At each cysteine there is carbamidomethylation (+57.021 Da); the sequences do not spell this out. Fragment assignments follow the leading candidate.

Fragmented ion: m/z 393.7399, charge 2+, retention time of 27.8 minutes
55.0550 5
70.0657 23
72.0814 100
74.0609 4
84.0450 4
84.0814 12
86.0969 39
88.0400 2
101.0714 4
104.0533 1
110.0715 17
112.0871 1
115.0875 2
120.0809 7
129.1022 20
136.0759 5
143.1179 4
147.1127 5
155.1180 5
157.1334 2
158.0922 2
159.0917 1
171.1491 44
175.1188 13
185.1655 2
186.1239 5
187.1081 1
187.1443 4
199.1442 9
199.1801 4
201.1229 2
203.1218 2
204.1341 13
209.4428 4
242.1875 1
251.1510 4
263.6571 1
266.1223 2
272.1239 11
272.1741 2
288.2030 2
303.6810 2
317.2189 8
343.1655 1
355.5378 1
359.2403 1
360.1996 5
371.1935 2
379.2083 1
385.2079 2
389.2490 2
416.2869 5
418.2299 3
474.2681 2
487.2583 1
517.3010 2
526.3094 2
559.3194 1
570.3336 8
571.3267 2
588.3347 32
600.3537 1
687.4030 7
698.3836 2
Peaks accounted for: y1 +K at 147.1127, y2 +G at 204.1341, y3 +L at 317.2189, y4 +V at 416.2869, y6 +GD at 588.3347, y7 +V at 687.4030, b2 +VV at 199.1442, b4 +GD at 371.1935, y1-H2O at 129.1022, y2-H2O at 186.1239, y2-NH3 at 187.1081, a2 at 171.1491, int(VGD) at 272.1239, int(GDVL) at 385.2079, Imm-V at 72.0814, Imm-K-NH3 at 84.0814, Imm-L/I at 86.0969, Imm-D at 88.0400
Shortlist:
* VVGDVLGK: 0.99
Chemical formula: C35H63N9O11
Calculated monoisotopic mass: 785.4647 Da
Precursor error: +0.7 ppm
Explained intensity: 65%
Bond coverage: 6 of 7
Measured neutral mass: 785.465 Da

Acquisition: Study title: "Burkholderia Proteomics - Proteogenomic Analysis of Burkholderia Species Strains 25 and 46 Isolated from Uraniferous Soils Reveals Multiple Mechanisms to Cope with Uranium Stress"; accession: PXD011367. The sample comes from Burkholderia sp. H5.7(2011). Experimental condition: strain: SRS-46; genome: SAMN08567954; material: cells; treatment: uranyl nitrate; dose: 1000 µM uranium; time: 1 day; medium: 4 M medium with 0.04% yeast extract. Digestion was done with trypsin. Acquisition instrument: Q Exactive.